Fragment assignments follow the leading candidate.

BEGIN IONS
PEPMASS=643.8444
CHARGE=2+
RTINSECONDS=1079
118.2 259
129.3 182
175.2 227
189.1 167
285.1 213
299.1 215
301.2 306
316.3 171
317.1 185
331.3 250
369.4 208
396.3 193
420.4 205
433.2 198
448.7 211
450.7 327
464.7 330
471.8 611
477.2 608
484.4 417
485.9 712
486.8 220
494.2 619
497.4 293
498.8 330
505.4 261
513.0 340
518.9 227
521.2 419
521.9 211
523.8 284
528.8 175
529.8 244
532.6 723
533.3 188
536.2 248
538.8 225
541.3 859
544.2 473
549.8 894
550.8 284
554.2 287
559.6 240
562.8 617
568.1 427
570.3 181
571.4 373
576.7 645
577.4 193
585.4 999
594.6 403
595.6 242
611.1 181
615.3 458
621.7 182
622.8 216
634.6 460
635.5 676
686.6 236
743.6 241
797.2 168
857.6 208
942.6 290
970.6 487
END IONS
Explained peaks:
118.2  y1
189.1  y2
317.1  y3
301.2  b3
615.3  b6
857.6  b9
970.6  b10
485.9  b10++
549.8  b11++
585.4  b12++
299.1  y3-H2O
129.3  a1
544.2  b5 or y5
743.6  y8 or b8
634.6  parent-H2O++
Candidate: RSGKDAAGNLQAV (99%)
Elemental formula: C52H91N19O19; Mass error: +0.3 ppm; Cleavages seen: 6 of 12; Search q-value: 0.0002; Protein: Cold-shock protein (cspA, A0A1S1P6F4); Protein positions: 57-69; Taxon: Methylorubrum extorquens; Observed mass: 1285.674 Da

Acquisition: The sample was prepared from Methylorubrum extorquens PA1. Sample details: strain: PA1; material: bacterial cells. The protease here was trypsin. Mass spectrometer Orbitrap Fusion, fragmentation HCD. Fragment tolerance: 0.5 m/z.